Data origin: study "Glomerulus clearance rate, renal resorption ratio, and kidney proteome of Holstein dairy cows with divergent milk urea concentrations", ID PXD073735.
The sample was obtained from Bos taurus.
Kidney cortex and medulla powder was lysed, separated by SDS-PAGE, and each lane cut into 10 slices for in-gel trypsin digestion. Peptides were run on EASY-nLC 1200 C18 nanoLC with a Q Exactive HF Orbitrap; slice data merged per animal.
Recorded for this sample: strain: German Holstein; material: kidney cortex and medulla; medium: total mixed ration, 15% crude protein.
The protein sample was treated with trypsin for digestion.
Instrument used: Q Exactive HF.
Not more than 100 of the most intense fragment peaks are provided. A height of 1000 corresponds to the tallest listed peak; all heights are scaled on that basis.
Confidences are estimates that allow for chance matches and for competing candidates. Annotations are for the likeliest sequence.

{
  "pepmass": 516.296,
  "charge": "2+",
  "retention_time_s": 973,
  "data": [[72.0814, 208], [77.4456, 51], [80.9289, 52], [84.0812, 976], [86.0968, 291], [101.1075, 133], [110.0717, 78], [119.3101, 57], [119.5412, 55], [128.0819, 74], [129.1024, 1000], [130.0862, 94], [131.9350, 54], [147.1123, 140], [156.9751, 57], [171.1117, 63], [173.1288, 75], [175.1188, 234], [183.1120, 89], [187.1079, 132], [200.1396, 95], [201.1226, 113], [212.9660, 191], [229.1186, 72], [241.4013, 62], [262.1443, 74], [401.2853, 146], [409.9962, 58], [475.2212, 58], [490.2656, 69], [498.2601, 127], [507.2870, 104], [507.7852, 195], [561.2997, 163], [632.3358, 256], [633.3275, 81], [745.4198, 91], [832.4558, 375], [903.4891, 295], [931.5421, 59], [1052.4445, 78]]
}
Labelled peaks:
72.0814	Imm-V
84.0812	Imm-K-NH3
86.0968	Imm-L/I
101.1075	a1
175.1188	y1
183.1120	b2-NH3
200.1396	b2
490.2656	y4
507.2870	prec-H2O 2+
507.7852	prec-NH3 2+
561.2997	y5
632.3358	y6
745.4198	y7
832.4558	y8
903.4891	y9
ID: KASLAAEVSR, high
PTMs: none; Formula: C43H78N14O15; Calculated mass: 1030.5771 Da; Cleavages seen: 7 of 9; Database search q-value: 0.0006; From protein: Citramalyl-CoA lyase, mitochondrial (CLYBL, A6QL68); Location: 23-32; Neutral mass: 1030.577 Da; Termini: one end was not made by the enzyme; Stretches of unproven order: E7-S9